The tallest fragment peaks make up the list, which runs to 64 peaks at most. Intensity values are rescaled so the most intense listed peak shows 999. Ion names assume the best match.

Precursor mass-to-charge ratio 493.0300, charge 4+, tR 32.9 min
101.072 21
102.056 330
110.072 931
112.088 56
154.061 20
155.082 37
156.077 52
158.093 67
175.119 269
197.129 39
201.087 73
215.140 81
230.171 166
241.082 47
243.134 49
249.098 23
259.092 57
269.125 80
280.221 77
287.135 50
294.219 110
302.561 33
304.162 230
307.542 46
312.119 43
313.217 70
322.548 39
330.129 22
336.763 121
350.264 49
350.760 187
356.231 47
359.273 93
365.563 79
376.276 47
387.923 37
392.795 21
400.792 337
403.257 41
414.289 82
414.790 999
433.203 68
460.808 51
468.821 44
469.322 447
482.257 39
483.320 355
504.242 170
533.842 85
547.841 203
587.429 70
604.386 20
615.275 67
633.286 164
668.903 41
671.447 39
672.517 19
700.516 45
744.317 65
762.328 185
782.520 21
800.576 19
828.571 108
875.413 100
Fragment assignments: 175.119 = y1; 304.162 = y2; 433.203 = y3; 504.242 = y4; 633.286 = y5; 762.328 = y6; 875.413 = y7; 587.429 = b1; 294.219 = b1++; 700.516 = b2; 350.760 = b2++; 828.571 = b3; 414.790 = b3++; 483.320 = b4++; 322.548 = b4+++; 547.841 = b5++; 365.563 = b5+++; 604.386 = b6++; 403.257 = b6+++; 668.903 = b7++; 158.093 = y1-NH3; 287.135 = y2-NH3; 615.275 = y5-H2O; 744.317 = y6-H2O; 672.517 = a2; 800.576 = a3; 201.087 = internal EA; 215.140 = internal EL-CO; 241.082 = internal EE-H2O; 243.134 = internal EL; 259.092 = internal EE; 312.119 = internal EEA-H2O; 330.129 = internal EEA; 101.072 = immonium Q; 102.056 = immonium E; 110.072 = immonium H; 112.088 = immonium R-NH3; 230.171 = tag ion
Possible peptides:
- [TMT6plex]-K[TMT6plex]IQHELEEAEER (uncertain)
- [TMT6plex]-K[TMT6plex]LQHELEEAEER (uncertain)
Observed mass: 1968.091 Da

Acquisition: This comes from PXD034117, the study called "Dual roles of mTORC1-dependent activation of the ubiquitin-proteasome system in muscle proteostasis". The sample originates from Mus musculus. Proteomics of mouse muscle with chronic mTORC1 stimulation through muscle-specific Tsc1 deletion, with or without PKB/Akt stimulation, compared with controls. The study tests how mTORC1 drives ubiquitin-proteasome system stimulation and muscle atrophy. Sample conditions: material: skeletal muscle. The proteins were cleaved with trypsin. The measurements were made on Q Exactive HF.